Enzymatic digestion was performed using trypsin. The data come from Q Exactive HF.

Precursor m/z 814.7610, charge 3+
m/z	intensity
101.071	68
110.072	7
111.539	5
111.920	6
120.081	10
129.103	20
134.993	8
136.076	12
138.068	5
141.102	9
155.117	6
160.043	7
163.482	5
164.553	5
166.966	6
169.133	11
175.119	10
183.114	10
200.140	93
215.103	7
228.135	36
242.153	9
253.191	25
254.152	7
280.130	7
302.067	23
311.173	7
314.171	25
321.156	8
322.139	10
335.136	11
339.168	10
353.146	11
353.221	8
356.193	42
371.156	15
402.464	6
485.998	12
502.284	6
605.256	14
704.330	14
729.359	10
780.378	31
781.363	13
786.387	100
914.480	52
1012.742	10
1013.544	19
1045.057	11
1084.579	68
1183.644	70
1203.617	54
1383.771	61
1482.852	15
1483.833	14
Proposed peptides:
* NLQPGSEYAVSLVAVKGNQQSPR (0.99)
Matched intensity: 61%; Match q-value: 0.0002; Precursor neutral mass: 2441.261 Da; Stretches of unproven order: N1-L2, P4-A9, S11-L12, N18-P22
Peak annotations: immonium Q (101.071), immonium Y (136.076), y1 (175.119), a2 (200.140), b2 (228.135), b3-17 (339.168), b3 (356.193), internal-PGSE (371.156), internal-PGSEYA (605.256), y6 (729.359), y7 (786.387), y8 (914.480), y9 (1013.544), y10 (1084.579), y11 (1183.644), y13 (1383.771), y14 (1482.852)